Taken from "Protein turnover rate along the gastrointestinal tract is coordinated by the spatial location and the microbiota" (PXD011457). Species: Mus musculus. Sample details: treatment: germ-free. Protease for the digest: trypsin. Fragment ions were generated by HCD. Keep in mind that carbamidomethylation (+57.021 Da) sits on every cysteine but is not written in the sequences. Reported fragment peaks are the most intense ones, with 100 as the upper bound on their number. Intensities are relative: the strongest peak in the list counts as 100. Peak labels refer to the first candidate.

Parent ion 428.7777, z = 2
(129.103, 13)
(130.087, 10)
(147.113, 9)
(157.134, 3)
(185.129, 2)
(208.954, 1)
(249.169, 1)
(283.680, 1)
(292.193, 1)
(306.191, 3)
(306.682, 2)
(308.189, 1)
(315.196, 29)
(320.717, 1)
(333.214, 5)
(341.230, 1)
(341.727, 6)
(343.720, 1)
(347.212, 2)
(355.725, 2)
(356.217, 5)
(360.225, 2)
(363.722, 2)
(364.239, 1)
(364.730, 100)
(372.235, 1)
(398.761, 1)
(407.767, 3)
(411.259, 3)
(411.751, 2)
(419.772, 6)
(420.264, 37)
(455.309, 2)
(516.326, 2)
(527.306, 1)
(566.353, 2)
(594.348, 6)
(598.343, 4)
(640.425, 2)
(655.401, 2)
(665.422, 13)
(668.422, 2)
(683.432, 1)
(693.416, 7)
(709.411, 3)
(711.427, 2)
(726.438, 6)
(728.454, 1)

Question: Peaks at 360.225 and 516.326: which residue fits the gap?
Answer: The gap equals 156.101 and corresponds to arginine (R), which has a residue mass of 156.101.

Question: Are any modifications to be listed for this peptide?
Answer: No, there is none to report.

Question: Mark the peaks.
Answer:
147.113	y1 +K
360.225	y4 +GGV
516.326	y5 +R
372.235	y7++ +AR
185.129	b2 +LA
341.230	b3 +R
249.169	b4++ +R
306.191	b6++ +GG
355.725	b7++ +V
129.103	y1-H2O
130.087	y1-NH3
655.401	y6-NH3
726.438	y7-NH3
363.722	y7-NH3++
594.348	b6-NH3
693.416	b7-NH3
347.212	b7-NH3++
157.134	a2
419.772	precursor-H2O++
420.264	precursor-NH3++

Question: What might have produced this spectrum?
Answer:
1. LARRGGVK - 99%

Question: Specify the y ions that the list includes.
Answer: y1, y4, y5 and y7.